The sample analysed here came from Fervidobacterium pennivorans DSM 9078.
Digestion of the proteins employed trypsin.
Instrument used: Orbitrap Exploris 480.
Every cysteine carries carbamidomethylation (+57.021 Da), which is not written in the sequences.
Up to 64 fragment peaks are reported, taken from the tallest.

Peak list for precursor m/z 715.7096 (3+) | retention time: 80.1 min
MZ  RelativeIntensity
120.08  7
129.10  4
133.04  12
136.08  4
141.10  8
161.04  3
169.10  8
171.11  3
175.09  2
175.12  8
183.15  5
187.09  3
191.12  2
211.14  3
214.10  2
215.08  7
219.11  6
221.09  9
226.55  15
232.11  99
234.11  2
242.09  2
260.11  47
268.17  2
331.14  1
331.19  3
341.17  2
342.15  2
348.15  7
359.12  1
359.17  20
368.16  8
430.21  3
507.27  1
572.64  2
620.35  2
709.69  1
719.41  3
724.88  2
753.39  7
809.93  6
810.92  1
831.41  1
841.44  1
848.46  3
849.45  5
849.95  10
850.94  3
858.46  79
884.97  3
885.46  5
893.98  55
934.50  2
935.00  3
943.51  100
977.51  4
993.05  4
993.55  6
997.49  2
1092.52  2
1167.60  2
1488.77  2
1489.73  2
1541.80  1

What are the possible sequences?
CVVAPLGSIRDEEVLNFAR (confident, 99%)

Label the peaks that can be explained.
m/z 943.51: y17^2+
m/z 232.11: a2
m/z 858.46: y15^2+
m/z 893.98: y16^2+
m/z 260.11: b2
m/z 359.17: b3
m/z 133.04: a1
m/z 849.95: y15-NH3^2+
m/z 175.12: y1
m/z 169.10: int. AP
m/z 141.10: int. AP-CO
m/z 120.08: imm(F)
m/z 753.39: y13^2+
m/z 809.93: y14^2+
m/z 219.11: int. FA
m/z 993.55: y18^2+ iso1
m/z 183.15: int. PL-CO
m/z 885.46: y16-NH3^2+
m/z 849.45: y15-H2O^2+
m/z 993.05: y18^2+
m/z 977.51: y8
m/z 430.21: b4
m/z 848.46: y7
m/z 211.14: int. PL
m/z 719.41: y6
m/z 935.00: y17-NH3^2+
m/z 884.97: y16-H2O^2+
m/z 171.11: int. VA
m/z 1092.52: y9
m/z 934.50: y17-H2O^2+
m/z 191.12: int. FA-CO
m/z 620.35: y5
m/z 341.17: b3-H2O
m/z 268.17: int. VAP
m/z 724.88: y12^2+
m/z 242.09: b2-H2O
m/z 507.27: y4
m/z 810.92: b15-H2O^2+

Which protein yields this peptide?
AICAR transformylase/IMP cyclohydrolase PurH (Ferpe_1967, H9UES2), residues 273 to 291.

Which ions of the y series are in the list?
y1, y4, y5, y6, y7, y8, y9, y12, y13, y14, y15, y16, y17 and y18.

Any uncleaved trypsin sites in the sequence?
The missed-cleavage count is 1, with no cut after R10.